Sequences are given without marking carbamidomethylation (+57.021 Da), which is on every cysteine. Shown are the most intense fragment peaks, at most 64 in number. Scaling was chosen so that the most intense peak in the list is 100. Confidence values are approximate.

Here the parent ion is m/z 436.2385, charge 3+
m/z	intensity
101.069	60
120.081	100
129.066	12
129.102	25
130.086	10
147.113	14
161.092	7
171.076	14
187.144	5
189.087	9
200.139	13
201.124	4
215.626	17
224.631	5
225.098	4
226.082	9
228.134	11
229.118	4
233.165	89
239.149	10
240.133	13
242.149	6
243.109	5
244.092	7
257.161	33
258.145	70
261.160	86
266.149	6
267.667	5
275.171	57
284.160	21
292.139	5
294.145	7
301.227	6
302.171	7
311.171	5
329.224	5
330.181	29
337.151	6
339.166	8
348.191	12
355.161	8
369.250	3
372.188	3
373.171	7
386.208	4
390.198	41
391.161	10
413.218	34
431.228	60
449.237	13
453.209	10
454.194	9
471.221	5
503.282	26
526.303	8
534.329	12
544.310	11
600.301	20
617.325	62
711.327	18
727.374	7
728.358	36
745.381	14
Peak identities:
* 120.081 = imm F
* 129.102 = y(1)-H2O
* 130.086 = y(1)-NH3
* 147.113 = y(1)
* 161.092 = ST-CO internal
* 171.076 = ST-H2O internal
* 189.087 = ST internal
* 200.139 = NL-CO internal
* 201.124 = LS internal
* 228.134 = NL internal
* 229.118 = LD internal
* 233.165 = a(2)
* 242.149 = IQ internal
* 243.109 = QN internal
* 244.092 = DQ internal
* 257.161 = y(2)-H2O
* 258.145 = y(2)-NH3
* 261.160 = b(2)
* 275.171 = y(2)
* 284.160 = LST-H2O internal
* 302.171 = LST internal
* 330.181 = b(3)-H2O
* 348.191 = b(3)
* 372.188 = y(3)-H2O
* 373.171 = y(3)-NH3
* 390.198 = y(3)
* 431.228 = b(4)-H2O
* 449.237 = b(4)
* 471.221 = QNLD internal
* 503.282 = y(4)
* 544.310 = b(5)-H2O
* 600.301 = y(5)-NH3
* 617.325 = y(5)
* 727.374 = y(6)-H2O
* 728.358 = y(6)-NH3
* 745.381 = y(6)
Rank 1: FLSTIQNLDQK [very strong, 99%]
PTMs: none
Chemical formula: C58H95N15O19
Monoisotopic mass: 1305.6929 Da
Precursor mass error: +0.6 ppm
Bonds covered: 9 of 10
Source protein: RRM domain-containing protein (SMACR_00702, A0A8S8ZWS9)
Position in protein: 139-149
Species: Sordaria macrospora
Measured neutral mass: 1305.694 Da
Stretches of unproven order: F1-L2

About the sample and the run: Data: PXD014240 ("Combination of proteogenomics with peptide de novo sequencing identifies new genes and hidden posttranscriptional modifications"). Organism: Sordaria macrospora. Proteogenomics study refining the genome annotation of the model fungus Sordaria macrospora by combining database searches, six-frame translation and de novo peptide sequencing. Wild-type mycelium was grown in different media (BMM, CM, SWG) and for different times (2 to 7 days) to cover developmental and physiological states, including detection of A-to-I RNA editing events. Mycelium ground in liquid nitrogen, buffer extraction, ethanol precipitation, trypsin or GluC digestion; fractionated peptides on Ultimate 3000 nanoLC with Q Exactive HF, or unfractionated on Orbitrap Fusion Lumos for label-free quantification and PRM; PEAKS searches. The peptides come from proteins digested with trypsin.